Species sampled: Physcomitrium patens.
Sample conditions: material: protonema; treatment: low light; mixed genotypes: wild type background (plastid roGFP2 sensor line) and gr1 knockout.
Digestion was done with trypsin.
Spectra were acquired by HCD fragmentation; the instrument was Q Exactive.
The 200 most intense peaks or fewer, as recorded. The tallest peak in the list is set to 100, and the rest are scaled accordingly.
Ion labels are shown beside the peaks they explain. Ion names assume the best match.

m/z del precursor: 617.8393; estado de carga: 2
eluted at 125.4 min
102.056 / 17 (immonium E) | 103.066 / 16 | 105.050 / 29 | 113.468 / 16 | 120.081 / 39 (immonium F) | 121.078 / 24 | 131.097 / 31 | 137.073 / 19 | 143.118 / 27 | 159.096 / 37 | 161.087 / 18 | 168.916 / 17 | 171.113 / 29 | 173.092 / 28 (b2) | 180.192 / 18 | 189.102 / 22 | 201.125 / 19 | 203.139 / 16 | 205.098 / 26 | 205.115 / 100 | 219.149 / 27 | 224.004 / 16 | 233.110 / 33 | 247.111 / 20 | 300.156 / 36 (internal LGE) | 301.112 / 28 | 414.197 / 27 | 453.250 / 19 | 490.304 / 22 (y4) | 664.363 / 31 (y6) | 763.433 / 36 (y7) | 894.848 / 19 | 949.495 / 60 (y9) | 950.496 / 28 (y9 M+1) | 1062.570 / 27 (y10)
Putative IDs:
- ATLGEVSSPFVK: very likely
Mods: none
Elemental formula: C56H91N13O18
Precursor error: +2.9 ppm
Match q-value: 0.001
Protein: Coatomer subunit alpha (LOC112279039, A0A2K1L2U3)
Location: 484-495
Species: Physcomitrium patens
Observed mass: 1233.664 Da
Residues whose order the peaks leave open: A1-T2, G4-E5, P9-K12